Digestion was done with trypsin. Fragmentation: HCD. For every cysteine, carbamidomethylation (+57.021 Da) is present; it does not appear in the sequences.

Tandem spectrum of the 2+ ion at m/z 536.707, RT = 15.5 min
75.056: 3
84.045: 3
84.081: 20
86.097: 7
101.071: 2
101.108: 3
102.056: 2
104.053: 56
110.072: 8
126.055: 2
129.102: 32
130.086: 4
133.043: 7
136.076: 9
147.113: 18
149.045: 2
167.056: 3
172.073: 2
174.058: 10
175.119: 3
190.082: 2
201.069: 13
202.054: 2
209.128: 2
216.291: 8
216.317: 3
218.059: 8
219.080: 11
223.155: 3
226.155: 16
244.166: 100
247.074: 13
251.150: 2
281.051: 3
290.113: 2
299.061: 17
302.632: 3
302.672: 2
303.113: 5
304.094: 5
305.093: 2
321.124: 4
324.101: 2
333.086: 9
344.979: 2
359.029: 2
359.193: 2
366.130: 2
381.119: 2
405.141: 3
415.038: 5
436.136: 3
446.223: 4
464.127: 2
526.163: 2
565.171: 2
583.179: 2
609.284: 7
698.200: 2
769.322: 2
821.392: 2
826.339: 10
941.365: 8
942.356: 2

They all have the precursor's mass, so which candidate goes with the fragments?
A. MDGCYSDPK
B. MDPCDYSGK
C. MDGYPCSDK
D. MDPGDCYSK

A, MDGCYSDPK. Matched b and y ion counts: 11 for A, 4 for B, 6 for C and 4 for D.

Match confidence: confident, 99%
Explained peaks:
84.081  immonium K-NH3
101.108  immonium K
104.053  immonium M
129.102  y1-H2O
130.086  y1-NH3
133.043  immonium C(cam)
136.076  immonium Y
147.113  y1
218.059  int. GC
219.080  a2
226.155  y2-H2O
244.166  y2
247.074  b2
304.094  b3
324.101  int. CY
333.086  int. DGC
359.193  y3
366.130  int. YSD
381.119  int. GCY
446.223  y4
464.127  b4
526.163  int. CYSD
609.284  y5
769.322  y6
826.339  y7
941.365  y8